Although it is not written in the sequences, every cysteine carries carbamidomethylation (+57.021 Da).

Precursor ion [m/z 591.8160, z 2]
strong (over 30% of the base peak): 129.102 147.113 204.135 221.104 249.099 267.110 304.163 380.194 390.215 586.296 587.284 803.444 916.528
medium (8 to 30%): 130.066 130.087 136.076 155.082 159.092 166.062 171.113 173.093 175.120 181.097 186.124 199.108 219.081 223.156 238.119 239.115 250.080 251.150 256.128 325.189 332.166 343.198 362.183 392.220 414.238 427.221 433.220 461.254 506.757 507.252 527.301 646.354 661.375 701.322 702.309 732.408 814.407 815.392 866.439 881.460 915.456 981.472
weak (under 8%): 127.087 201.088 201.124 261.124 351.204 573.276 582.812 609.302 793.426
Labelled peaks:
147.11 → y1 +K
204.14 → y2 +G
390.22 → y3 +W
461.25 → y4 +A
661.38 → y6 +SI
732.41 → y7 +A
803.44 → y8 +A
916.53 → y9 +I
527.30 → y10^2 +H
267.11 → b2 +EH
380.19 → b3 +I
609.30 → b6 +AAS
793.43 → b8 +IA
129.10 → y1-H2O
130.09 → y1-NH3
186.12 → y2-H2O
249.10 → b2-H2O
362.18 → b3-H2O
433.22 → b4-H2O
239.12 → a2
582.81 → p-H2O^2
201.12 → internal SI
223.16 → internal HI-CO
251.15 → internal HI
343.20 → internal IAAS
159.09 → W immonium
Putative peptide: EHIAASIAWGK [near certain]
Residues whose order the peaks leave open: none
Looks chimeric with: LGPTLDPANER, 2+, precursor 591.81. Ions: b2 171.11, y1 175.12, y2 304.16, y5 586.30, y6 701.32, y7 814.41, y8 915.46

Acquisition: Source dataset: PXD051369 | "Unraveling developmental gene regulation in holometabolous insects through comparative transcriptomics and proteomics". The sample is from Bombyx mori. Peptides were produced with trypsin as the protease. Instrument and fragmentation method: Orbitrap Exploris 480, HCD.